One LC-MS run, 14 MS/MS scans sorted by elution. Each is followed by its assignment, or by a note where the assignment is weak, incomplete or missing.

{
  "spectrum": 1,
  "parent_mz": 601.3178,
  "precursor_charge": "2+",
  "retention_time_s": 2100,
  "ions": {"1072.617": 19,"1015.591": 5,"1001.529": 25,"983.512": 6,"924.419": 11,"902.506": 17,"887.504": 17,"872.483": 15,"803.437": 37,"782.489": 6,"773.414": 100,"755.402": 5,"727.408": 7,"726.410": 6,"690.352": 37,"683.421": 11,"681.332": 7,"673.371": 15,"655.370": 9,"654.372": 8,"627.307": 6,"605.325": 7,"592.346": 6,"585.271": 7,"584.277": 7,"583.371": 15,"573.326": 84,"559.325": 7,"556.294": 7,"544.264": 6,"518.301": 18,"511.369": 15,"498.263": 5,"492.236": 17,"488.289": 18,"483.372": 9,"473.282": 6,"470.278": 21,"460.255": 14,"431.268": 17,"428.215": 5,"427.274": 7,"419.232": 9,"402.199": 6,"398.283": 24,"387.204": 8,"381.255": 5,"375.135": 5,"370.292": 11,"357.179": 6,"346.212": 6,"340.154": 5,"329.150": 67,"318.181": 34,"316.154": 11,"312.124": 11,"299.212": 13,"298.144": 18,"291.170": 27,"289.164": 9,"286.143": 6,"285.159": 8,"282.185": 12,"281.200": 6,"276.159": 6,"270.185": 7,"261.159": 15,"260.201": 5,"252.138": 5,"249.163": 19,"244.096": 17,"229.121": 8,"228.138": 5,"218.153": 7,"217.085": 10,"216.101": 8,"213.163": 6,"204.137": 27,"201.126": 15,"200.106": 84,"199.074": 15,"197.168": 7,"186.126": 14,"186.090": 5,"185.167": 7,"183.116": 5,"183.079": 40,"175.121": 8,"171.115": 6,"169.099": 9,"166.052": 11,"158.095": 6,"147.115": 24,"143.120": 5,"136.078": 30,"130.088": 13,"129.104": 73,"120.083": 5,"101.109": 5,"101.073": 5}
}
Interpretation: AQEVPALSEEK selected as M+1 (prob. 0.99)
Ion assignments:
101.07 → Imm-Q
101.11 → Imm-K
129.10 → y1-18
130.09 → y1-17
147.12 → y1
183.08 → b2-17
200.11 → b2
276.16 → y2
282.19 → int PAL
312.12 → b3-17
329.15 → b3
357.18 → int QEV
381.26 → int VPAL
428.22 → b4
492.24 → y4
498.26 → int PALSE
556.29 → y10-18^2+
605.33 → y5
627.31 → int PALSEE
755.40 → y7-18
773.41 → y7
872.48 → y8
983.51 → y9-18
1001.53 → y9

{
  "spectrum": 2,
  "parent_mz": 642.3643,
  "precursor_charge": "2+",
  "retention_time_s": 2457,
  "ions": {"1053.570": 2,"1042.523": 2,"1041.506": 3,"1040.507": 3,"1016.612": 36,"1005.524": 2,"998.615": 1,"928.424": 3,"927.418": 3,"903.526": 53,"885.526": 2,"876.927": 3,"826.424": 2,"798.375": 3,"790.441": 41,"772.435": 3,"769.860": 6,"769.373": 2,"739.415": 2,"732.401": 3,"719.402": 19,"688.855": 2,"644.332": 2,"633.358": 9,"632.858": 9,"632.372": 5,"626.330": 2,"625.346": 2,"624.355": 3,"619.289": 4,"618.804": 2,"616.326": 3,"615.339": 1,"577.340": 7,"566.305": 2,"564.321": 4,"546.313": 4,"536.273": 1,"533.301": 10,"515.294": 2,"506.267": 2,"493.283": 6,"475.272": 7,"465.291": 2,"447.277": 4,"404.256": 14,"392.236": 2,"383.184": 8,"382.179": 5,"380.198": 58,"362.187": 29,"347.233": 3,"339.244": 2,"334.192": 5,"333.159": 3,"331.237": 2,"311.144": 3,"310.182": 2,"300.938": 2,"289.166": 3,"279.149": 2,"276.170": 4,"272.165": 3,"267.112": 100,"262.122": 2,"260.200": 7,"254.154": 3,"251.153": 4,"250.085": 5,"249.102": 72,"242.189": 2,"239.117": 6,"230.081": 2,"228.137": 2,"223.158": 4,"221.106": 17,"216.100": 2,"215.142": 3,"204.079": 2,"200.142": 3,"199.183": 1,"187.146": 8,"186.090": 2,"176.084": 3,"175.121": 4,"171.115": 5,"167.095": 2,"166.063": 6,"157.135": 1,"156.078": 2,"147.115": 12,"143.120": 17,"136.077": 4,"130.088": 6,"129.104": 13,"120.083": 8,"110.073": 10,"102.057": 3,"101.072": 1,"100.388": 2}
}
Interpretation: EHIIASVEGSLK selected as M+1 (prob. 0.99)
Ion assignments:
102.06 → a1
110.07 → Imm-H
129.10 → y1-18
130.09 → y1-17
147.12 → y1
223.16 → int HI-28
239.12 → a2
242.19 → y2-18
249.10 → b2-18
251.15 → int HI
254.15 → int IAS-18
260.20 → y2
267.11 → b2
272.17 → int IAS
347.23 → y3
362.19 → b3-18
380.20 → b3
404.26 → y4
465.29 → a4
475.27 → b4-18
493.28 → b4
515.29 → y5-18
533.30 → y5
546.31 → b5-18
564.32 → b5
577.34 → y11^2+
615.34 → y6-17
632.37 → y6
632.86 → precursor-18^2+
633.36 → precursor-18^2+ iso1
719.40 → y7
772.44 → y8-18
790.44 → y8
903.53 → y9
1016.61 → y10

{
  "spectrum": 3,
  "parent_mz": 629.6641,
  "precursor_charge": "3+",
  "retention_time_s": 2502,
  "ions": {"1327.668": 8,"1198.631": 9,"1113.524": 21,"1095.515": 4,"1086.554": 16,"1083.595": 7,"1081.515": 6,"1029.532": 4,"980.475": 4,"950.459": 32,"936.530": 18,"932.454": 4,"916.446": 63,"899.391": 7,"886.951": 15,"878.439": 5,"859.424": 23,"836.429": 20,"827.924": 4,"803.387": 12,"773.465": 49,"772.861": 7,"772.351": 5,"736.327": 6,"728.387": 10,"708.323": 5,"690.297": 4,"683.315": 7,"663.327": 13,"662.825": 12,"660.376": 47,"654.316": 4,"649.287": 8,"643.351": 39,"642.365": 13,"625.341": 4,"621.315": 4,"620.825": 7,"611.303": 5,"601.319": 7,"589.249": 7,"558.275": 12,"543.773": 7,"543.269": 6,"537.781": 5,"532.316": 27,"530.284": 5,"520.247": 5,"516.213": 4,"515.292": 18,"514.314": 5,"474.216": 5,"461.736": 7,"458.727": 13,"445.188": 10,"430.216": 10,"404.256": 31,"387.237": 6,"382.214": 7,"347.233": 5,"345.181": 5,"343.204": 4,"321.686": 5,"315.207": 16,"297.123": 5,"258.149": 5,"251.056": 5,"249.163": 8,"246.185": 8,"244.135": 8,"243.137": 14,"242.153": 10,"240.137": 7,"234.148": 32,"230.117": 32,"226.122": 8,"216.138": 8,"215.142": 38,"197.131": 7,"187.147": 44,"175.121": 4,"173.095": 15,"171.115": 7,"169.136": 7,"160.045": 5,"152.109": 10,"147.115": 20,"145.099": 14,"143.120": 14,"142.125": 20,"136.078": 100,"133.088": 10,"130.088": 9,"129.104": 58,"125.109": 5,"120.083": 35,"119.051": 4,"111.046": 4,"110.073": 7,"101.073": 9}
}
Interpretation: LTSEKEDFYLQQGLSK selected as M+1 (prob. 0.99)
Ion assignments:
101.07 → Imm-Q
120.08 → Imm-F
129.10 → y1-18
130.09 → y1-17
136.08 → Imm-Y
143.12 → int GL-28
147.12 → y1
171.12 → int GL
187.15 → a2
197.13 → b2-18
215.14 → b2
216.14 → y2-18
234.15 → y2
242.15 → int LQ
258.15 → y5-17^2+
321.69 → y6-18^2+
345.18 → int SEK
347.23 → y3
387.24 → y7^2+
404.26 → y4
515.29 → y5-17
520.25 → int KEDF
532.32 → y5
642.37 → y6-18
643.35 → y6-17
660.38 → y6
728.39 → y12^2+
773.47 → y7
803.39 → b7
836.43 → y14^2+
878.44 → y15-17^2+
886.95 → y15^2+
932.45 → b8-18
936.53 → y8
950.46 → b8
1083.60 → y9
1095.52 → b9-18
1113.52 → b9
1198.63 → y10
1327.67 → y11

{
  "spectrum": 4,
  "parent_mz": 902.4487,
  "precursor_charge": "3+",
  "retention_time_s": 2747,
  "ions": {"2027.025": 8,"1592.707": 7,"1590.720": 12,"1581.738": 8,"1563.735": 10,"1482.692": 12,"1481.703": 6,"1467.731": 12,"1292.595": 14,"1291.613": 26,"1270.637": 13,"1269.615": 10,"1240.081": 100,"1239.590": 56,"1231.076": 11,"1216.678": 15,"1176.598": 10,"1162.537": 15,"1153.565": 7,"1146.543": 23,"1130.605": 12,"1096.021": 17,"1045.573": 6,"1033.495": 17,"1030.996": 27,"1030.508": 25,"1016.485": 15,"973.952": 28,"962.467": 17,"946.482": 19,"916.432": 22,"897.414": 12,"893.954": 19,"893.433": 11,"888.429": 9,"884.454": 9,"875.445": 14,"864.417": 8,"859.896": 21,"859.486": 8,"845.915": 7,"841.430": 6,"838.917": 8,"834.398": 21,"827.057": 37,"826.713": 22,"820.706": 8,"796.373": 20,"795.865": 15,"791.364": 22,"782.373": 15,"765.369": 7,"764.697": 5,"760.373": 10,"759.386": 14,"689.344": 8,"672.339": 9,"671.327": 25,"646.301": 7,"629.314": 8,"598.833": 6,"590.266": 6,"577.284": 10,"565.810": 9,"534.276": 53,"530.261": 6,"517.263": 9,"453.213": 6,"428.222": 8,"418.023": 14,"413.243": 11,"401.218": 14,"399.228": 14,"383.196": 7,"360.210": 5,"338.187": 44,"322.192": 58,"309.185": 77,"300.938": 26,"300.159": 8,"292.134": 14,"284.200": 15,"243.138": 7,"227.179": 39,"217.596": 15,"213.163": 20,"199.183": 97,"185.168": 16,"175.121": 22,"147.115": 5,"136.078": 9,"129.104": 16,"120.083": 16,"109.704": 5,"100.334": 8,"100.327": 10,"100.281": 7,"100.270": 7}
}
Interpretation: LIGETMIDIHGQNEHQELMNPER selected as M+1 (prob. 0.99)
Ion assignments:
175.12 → y1
199.18 → a2
227.18 → b2
284.20 → b3
300.16 → int IGE
401.22 → y3
413.24 → b4
577.28 → y9^2+
646.30 → y5
759.39 → y6
782.37 → y13-18^2+
791.36 → y13^2+
826.71 → y21^3+
859.90 → y14^2+
864.42 → y22^3+
888.43 → y7
916.43 → y15^2+
973.95 → y16^2+
1016.49 → y8
1030.51 → y17^2+
1096.02 → y18^2+
1146.54 → y19^2+
1153.57 → y9
1231.08 → y21-17^2+
1239.59 → y21^2+
1240.08 → y21^2+ iso1
1563.74 → y13-18
1581.74 → y13

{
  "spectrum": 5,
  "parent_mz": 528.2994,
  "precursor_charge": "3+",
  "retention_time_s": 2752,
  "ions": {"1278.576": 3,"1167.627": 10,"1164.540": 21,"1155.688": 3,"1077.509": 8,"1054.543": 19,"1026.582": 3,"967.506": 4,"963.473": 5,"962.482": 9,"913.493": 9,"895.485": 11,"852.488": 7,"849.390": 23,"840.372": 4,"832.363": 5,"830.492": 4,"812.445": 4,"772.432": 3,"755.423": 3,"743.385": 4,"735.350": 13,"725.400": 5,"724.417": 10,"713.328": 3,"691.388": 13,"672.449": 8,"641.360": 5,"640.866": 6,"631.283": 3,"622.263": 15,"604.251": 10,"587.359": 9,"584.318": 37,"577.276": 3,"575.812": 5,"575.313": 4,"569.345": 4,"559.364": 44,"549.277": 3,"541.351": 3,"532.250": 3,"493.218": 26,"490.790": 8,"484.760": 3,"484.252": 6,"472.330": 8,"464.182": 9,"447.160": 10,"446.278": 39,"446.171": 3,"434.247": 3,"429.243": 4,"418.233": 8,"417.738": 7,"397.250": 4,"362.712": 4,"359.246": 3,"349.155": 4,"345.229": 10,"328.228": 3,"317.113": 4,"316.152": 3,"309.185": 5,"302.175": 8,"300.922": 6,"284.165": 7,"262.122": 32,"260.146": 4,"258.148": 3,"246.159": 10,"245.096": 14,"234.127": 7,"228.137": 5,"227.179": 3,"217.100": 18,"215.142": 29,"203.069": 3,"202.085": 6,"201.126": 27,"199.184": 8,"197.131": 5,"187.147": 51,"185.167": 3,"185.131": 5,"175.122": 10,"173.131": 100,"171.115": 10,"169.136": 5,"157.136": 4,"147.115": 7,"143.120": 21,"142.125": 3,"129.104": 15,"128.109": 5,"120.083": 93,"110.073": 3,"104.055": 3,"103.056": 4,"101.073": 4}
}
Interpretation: SITIISDQHDLIAR selected as M+1 (prob. 0.99)
Ion assignments:
101.07 → Imm-Q
110.07 → Imm-H
173.13 → a2
175.12 → y1
201.13 → b2
246.16 → y2
284.17 → b3-18
302.18 → b3
316.15 → int ISD
328.23 → int ITI
359.25 → y3
362.71 → y6^2+
397.25 → b4-18
417.74 → y7-18^2+
418.23 → y7-17^2+
429.24 → int IISD
472.33 → y4
484.25 → y8^2+
569.35 → y5-18
575.31 → y10-18^2+
575.81 → y10-18^2+ iso1
584.32 → y10^2+
587.36 → y5
640.87 → y11^2+
691.39 → y12^2+
724.42 → y6
852.49 → y7
967.51 → y8
1054.54 → y9
1167.63 → y10

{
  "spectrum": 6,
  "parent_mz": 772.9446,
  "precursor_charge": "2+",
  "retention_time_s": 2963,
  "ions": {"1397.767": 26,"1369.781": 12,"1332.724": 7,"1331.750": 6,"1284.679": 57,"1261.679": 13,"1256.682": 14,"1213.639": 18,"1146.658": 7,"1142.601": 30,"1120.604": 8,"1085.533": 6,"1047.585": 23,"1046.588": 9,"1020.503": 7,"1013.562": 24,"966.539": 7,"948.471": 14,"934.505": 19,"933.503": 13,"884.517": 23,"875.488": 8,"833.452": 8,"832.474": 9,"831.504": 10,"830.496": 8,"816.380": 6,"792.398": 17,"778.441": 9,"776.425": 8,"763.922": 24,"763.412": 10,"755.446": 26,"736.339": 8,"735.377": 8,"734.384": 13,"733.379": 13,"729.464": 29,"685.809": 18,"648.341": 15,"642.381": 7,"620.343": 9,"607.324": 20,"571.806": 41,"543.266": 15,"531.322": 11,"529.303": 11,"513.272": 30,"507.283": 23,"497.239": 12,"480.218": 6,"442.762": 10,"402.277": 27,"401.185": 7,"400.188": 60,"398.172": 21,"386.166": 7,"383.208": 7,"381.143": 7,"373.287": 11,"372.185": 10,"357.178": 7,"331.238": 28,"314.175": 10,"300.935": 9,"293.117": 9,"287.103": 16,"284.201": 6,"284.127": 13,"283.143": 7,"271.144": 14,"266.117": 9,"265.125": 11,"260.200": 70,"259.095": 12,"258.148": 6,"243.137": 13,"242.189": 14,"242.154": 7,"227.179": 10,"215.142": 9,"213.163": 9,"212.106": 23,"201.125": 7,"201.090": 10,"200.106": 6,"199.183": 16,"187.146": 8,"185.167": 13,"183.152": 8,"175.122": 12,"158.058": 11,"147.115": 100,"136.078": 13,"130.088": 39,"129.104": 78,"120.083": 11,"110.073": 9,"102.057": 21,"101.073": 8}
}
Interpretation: RLMQLEIEEAALK selected as M+1 (prob. 0.99)
Ion assignments:
101.07 → Imm-Q
102.06 → Imm-E
129.10 → y1-18
130.09 → y1-17
147.12 → y1
242.19 → y2-18
260.20 → y2
331.24 → y3
402.28 → y4
442.76 → b7^2+
507.28 → b8^2+
529.30 → b4
531.32 → y5
571.81 → b9^2+
607.32 → b10^2+
642.38 → b5
755.45 → y7-18
763.92 → precursor-17^2+
884.52 → b7
1013.56 → b8
1142.60 → b9
1213.64 → b10
1256.68 → y11-18
1284.68 → b11
1397.77 → b12

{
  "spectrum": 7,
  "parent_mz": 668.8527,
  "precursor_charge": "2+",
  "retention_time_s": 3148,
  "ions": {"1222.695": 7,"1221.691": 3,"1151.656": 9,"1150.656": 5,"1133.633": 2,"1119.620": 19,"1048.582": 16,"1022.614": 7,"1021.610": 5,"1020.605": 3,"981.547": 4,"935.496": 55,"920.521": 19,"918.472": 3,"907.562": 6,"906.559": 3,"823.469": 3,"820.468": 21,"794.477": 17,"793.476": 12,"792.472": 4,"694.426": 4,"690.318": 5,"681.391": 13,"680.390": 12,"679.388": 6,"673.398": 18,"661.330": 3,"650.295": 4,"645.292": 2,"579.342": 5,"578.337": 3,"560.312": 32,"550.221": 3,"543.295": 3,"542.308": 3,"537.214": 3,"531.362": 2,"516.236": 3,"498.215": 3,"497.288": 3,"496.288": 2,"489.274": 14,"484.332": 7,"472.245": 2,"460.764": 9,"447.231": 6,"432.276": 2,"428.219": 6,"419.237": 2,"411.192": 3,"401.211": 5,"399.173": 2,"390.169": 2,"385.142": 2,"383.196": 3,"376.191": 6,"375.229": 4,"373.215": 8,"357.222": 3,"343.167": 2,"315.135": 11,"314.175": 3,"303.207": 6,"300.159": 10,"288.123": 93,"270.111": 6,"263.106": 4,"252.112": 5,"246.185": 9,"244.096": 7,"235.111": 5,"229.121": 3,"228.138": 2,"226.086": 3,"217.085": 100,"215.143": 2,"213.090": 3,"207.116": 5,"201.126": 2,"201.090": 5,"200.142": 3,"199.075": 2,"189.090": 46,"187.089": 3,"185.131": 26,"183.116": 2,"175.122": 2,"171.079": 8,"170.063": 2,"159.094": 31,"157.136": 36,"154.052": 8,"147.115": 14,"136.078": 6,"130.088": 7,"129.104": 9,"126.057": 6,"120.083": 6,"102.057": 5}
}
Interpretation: SEAIDFIANEVK selected as M+1 (prob. 0.99)
Ion assignments:
102.06 → Imm-E
120.08 → Imm-F
129.10 → y1-18
130.09 → y1-17
147.12 → y1
157.14 → int AI-28
185.13 → int AI
189.09 → a2
199.08 → b2-18
201.09 → int EA
201.13 → int ID-28
217.09 → b2
226.09 → int NE-18
229.12 → int ID
235.11 → int DF-28
244.10 → int NE
246.19 → y2
263.11 → int DF
270.11 → b3-18
288.12 → b3
300.16 → int AID
314.18 → int EAI
315.14 → int ANE
343.17 → int NEV
357.22 → y3-18
373.22 → a4
375.23 → y3
376.19 → int IDF
383.20 → b4-18
401.21 → b4
428.22 → int IANE
447.23 → int AIDF
472.25 → y4-17
489.27 → y4
516.24 → b5
560.31 → y5
645.29 → b6-18
673.40 → y6
820.47 → y7
918.47 → y8-17
935.50 → y8
1048.58 → y9
1119.62 → y10

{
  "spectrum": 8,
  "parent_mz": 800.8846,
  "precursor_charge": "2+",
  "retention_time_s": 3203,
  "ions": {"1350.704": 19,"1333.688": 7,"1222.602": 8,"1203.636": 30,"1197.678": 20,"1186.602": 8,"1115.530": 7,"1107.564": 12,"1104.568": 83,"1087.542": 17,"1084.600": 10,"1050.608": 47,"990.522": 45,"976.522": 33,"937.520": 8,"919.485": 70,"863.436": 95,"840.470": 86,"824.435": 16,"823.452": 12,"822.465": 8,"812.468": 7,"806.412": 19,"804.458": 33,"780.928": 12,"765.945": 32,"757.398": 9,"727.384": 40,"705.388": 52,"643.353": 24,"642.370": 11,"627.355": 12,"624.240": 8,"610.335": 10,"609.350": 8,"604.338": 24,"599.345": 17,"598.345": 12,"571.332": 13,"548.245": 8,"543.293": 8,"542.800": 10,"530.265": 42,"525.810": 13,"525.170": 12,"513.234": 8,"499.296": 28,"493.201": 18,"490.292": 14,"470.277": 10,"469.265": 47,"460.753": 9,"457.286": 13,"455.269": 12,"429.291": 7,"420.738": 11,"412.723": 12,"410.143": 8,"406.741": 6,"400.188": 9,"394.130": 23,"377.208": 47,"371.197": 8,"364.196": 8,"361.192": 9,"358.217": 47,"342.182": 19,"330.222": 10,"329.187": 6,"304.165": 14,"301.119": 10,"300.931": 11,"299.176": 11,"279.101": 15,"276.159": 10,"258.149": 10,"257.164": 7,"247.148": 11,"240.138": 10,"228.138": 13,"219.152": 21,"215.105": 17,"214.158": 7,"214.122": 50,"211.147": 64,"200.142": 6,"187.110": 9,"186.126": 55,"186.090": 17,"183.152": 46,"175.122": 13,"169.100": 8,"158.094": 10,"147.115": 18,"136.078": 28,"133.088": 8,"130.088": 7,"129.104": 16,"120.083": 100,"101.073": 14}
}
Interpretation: VDYDMIGYLPEER selected as M+1 (prob. 0.99)
Ion assignments:
136.08 → Imm-Y
158.09 → y1-17
175.12 → y1
187.11 → a2
215.11 → b2
304.17 → y2
493.20 → b4
513.23 → y4-17
530.27 → y4
624.24 → b5
643.35 → y5
806.41 → y6
863.44 → y7
976.52 → y8
1107.56 → y9
1222.60 → y10

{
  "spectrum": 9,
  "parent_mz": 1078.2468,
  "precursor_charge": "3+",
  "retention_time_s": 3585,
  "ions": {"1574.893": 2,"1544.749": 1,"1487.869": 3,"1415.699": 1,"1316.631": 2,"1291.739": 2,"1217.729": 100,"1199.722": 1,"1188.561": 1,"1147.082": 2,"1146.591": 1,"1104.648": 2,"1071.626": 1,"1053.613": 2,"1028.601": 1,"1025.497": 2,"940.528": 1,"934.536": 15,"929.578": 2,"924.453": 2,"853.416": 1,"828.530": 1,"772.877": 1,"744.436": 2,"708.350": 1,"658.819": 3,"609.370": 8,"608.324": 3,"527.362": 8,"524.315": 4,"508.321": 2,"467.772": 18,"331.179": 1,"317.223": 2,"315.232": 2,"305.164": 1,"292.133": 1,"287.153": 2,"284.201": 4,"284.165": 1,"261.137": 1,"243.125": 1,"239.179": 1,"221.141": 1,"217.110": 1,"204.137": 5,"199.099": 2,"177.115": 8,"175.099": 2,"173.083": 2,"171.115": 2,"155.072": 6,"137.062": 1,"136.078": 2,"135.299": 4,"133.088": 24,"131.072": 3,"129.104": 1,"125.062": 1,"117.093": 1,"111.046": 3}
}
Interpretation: TTEIGHDVATYQVEISPVSFQTSTLPLIGK selected as M+1 (prob. 0.90)
Ion assignments:
129.10 → y1-18
136.08 → Imm-Y
204.14 → y2
317.22 → y3
527.36 → y5
658.82 → b12^2+
708.35 → b13^2+
744.44 → y14^2+
772.88 → b14^2+
828.53 → y8
853.42 → b8
924.45 → b9
929.58 → y9
1025.50 → b10
1188.56 → b11
1291.74 → y12
1316.63 → b12
1415.70 → b13
1487.87 → y14
1544.75 → b14
1574.89 → y15

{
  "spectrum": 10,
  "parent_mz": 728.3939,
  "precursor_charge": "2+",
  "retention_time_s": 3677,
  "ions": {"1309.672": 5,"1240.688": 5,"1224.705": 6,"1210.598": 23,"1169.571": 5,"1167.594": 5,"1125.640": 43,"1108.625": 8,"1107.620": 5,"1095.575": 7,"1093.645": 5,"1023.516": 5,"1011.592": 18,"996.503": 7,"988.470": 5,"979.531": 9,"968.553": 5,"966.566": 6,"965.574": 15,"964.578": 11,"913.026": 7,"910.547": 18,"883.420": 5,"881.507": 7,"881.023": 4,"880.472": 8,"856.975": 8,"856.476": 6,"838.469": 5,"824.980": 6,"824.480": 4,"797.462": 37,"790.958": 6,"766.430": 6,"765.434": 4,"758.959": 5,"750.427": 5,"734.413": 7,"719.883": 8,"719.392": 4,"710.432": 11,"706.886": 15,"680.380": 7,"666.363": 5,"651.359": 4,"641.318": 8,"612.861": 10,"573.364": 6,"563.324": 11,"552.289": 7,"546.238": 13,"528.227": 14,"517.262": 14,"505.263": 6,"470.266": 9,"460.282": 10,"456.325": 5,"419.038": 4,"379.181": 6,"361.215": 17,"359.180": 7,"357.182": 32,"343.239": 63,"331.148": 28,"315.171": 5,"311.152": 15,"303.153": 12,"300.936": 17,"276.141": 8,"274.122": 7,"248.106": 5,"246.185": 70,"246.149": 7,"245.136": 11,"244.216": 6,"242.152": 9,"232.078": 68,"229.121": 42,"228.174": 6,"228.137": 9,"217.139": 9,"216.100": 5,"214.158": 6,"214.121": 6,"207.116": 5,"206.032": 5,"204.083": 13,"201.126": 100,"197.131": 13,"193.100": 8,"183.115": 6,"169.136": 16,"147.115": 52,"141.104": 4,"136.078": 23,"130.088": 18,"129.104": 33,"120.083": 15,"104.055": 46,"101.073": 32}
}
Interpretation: [Carbamyl]-GMVNTISHLVDVK (prob. 0.80)
Ion assignments:
104.06 → Imm-M
129.10 → y1-18
130.09 → y1-17
147.12 → y1
183.12 → int IS-18
201.13 → int IS
204.08 → a2
214.12 → int VN
216.10 → int NT
228.17 → y2-18
232.08 → b2
246.19 → y2
303.15 → a3
315.17 → int VNT
331.15 → b3
361.22 → y3
460.28 → y4
528.23 → b5-18
546.24 → b5
563.32 → y10^2+
573.36 → y5
612.86 → y11^2+
641.32 → b6-18
710.43 → y6
719.39 → precursor-18^2+
719.88 → precursor-17^2+
797.46 → y7
883.42 → b8
910.55 → y8
996.50 → b9
1011.59 → y9
1095.58 → b10
1107.62 → y10-18
1108.63 → y10-17
1125.64 → y10
1210.60 → b11
1224.71 → y11
1309.67 → b12

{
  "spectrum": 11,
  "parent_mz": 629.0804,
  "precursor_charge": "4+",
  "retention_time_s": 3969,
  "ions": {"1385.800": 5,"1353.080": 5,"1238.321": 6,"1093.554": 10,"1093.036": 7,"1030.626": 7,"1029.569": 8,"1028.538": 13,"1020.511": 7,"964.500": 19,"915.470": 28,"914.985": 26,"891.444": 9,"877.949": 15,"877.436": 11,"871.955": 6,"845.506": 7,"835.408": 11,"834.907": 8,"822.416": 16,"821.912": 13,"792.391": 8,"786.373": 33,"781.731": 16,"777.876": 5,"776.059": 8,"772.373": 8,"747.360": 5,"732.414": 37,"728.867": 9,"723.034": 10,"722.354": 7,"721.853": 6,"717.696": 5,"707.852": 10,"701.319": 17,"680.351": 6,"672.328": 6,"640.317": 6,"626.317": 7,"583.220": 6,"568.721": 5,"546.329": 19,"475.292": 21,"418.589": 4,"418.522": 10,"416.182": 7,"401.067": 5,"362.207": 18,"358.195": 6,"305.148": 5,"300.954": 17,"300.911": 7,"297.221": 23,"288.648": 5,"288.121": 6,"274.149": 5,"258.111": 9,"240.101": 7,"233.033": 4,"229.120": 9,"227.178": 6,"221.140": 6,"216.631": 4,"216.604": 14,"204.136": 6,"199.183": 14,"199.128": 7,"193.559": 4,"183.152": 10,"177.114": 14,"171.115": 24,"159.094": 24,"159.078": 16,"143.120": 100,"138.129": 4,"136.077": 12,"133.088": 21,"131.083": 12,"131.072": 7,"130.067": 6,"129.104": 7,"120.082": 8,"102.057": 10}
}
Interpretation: GLSAEQVSVSVLAYEPIWAIGTGK + a calcium ion in place of two protons (+37.947 Da) (site open) (prob. 0.90)
Ion assignments:
102.06 → Imm-E
129.10 → y1-18
136.08 → Imm-Y
143.12 → a2
159.09 → Imm-W
171.12 → b2
204.14 → y2
288.12 → int SAE
358.20 → y7-17^2+
362.21 → y4
416.18 → int SAEQ
475.29 → y5
546.33 → y6
672.33 → y12^2+
728.87 → y13^2+
732.41 → y7
772.37 → b8
821.91 → y15^2+
822.42 → y15^2+ iso1
845.51 → y8
914.99 → y17^2+
964.50 → y18^2+
1028.54 → y19^2+
1093.04 → y20^2+

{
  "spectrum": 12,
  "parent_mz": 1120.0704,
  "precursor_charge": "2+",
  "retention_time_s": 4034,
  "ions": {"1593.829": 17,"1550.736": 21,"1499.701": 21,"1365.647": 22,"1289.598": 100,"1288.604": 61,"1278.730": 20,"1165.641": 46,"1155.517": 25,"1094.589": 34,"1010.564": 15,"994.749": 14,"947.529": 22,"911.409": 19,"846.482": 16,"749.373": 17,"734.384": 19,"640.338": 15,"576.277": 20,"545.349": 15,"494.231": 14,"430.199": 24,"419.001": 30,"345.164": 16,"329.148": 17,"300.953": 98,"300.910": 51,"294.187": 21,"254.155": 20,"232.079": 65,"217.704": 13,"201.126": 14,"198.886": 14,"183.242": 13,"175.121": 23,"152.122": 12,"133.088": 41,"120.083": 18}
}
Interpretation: EWTVEEDALAFTSDVGLISR selected as M+1 (prob. 0.90)
Ion assignments:
120.08 → Imm-F
175.12 → y1
545.35 → y5
846.48 → y8
947.53 → y9
1094.59 → y10
1165.64 → y11
1278.73 → y12
1593.83 → y15

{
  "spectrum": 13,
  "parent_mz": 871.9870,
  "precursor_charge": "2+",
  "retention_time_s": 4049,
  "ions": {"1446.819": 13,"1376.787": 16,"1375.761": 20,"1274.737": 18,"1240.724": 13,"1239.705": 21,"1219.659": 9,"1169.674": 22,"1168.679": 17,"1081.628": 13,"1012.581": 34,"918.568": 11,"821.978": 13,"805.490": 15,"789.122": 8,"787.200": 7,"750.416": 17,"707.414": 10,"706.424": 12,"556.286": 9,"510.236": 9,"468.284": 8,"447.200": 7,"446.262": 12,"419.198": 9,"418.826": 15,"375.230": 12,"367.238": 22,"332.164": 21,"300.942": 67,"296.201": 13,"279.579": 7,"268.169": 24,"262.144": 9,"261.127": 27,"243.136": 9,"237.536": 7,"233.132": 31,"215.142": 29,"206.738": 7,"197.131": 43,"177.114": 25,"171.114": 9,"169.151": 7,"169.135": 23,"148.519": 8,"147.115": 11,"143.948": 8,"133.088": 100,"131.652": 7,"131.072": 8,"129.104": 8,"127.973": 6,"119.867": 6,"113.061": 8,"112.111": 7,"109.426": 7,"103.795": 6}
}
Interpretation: ELPYASYIVFIGELK selected as M+1 (prob. 0.99)
Ion assignments:
129.10 → y1-18
147.12 → y1
215.14 → a2
243.14 → b2
446.26 → y4
556.29 → b5-18
706.42 → y6
750.42 → y13^2+
805.49 → y7
918.57 → y8
1081.63 → y9
1168.68 → y10
1169.67 → y10 iso1
1239.71 → y11

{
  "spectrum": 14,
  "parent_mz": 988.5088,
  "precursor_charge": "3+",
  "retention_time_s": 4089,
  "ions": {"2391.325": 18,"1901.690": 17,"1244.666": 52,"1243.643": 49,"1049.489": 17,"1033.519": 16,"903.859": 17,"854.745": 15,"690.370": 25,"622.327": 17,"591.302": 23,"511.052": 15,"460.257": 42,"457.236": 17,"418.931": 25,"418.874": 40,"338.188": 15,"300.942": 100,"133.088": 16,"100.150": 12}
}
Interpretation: ADVEKDIYDILVN[Deamidated]ETPIEDVVMPTSR selected as M+1 (prob. 0.35); or ADVEKDIYDILVNETPIEDVVMPTSR selected as M+2 (prob. 0.25)
Ion assignments, taking the likeliest candidate:
457.24 → int LVN[Deamidated]E
460.26 → y4
591.30 → y5
622.33 → y11^2+
690.37 → y6
1033.52 → y9
1049.49 → b9
1243.64 → y11

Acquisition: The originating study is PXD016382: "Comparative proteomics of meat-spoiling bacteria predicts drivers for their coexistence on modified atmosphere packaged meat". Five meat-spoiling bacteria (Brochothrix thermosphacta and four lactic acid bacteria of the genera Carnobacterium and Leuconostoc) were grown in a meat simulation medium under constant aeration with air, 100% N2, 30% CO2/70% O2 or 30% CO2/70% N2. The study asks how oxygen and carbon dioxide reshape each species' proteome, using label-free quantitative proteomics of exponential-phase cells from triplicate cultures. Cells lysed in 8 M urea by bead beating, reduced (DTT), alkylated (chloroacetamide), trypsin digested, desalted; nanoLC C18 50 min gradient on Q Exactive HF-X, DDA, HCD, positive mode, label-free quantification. Sample details: material: bacterial cells; medium: meat simulation medium; time: exponential growth phase. Proteins were proteolysed with trypsin. Run on Q Exactive HF-X, fragmented with HCD.